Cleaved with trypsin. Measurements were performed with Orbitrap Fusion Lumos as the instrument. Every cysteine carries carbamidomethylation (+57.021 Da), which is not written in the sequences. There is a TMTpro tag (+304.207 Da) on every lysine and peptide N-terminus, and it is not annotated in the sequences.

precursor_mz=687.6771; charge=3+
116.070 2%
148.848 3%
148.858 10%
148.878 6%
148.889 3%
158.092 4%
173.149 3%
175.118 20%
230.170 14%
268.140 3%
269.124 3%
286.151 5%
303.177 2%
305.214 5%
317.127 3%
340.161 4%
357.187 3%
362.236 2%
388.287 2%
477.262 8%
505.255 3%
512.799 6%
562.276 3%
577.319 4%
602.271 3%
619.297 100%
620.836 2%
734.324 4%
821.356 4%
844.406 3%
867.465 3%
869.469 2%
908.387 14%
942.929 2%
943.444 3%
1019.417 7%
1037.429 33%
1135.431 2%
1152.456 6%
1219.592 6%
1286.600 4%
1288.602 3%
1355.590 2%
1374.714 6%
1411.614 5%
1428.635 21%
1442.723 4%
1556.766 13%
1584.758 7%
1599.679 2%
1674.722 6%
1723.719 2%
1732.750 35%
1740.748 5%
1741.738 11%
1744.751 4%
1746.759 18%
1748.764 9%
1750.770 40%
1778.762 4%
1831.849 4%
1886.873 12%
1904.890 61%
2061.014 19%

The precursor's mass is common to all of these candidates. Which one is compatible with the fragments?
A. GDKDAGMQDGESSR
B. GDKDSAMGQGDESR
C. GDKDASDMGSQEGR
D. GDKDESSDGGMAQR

Select D (GDKDESSDGGMAQR). How many b and y ions does each candidate match? 8 for A, 8 for B, 8 for C and 19 for D.

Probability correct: 0.99
Fragment ions:
mz,ion
158.09,y1-NH3
175.12,y1
286.15,y2-NH3
303.18,y2
305.21,tag ion
317.13,internal-GGMA
357.19,y3-NH3
362.24,b1
477.26,b2
505.26,y4
512.80,b4++
562.28,y5
577.32,b5++
602.27,y6-NH3
619.30,y6
620.84,b6++
734.32,y7
821.36,y8
844.41,b11++
908.39,y9
1019.42,y10-H2O
1037.43,y10
1135.43,y11-NH3
1152.46,y11
1442.72,b8
1556.77,b10
1584.76,y12
2061.01,precursor